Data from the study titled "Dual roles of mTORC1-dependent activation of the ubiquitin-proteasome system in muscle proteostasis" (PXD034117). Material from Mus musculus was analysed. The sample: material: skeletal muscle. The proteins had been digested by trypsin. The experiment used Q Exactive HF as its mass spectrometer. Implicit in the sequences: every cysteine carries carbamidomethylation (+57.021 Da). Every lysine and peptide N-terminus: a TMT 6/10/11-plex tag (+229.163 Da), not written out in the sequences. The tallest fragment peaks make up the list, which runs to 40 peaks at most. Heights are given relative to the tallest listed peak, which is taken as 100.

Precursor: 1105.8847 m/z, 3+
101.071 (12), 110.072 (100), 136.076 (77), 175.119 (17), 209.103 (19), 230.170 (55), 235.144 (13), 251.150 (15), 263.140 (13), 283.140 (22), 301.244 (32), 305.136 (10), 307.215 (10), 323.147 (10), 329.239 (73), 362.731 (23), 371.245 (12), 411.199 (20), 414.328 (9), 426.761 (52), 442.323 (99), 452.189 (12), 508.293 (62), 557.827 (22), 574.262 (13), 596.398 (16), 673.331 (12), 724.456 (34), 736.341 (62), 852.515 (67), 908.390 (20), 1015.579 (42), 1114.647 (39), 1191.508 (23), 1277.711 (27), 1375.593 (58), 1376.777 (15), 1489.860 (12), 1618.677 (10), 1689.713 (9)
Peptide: VLPGQQYVYVLHANEPSPGEGDSNCVTR
Estimated confidence: near certain, 99%
Molecular formula: C141[13C]4H224N39[15N]O47S | Monoisotopic mass: 3314.6193 Da | Error: +3.9 ppm | Matched intensity: 85% | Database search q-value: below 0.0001 | Protein's organism: Mus musculus | Observed mass: 3314.632 Da
Annotation: 110.07: imm. H, 442.32: b2, 136.08: imm. Y, 329.24: b1, 852.52: b6, 736.34: y6, 1375.59: y13, 230.17: tag ion, 1015.58: b7, 1114.65: b8, 724.46: b5, 301.24: a1, 1277.71: b9, 1191.51: y11, 283.14: int PGQ, 908.39: y8, 411.20: int PGQQ, 209.10: int HA, 175.12: y1, 596.40: b4, 1376.78: b10, 251.15: int LH, 235.14: int YV-CO, 263.14: int YV, 574.26: int PGQQY, 452.19: int HANE, 673.33: int PGQQYV, 101.07: imm. Q, 1489.86: b11, 1618.68: y15, 323.15: int HAN, 1689.71: y16, 414.33: a2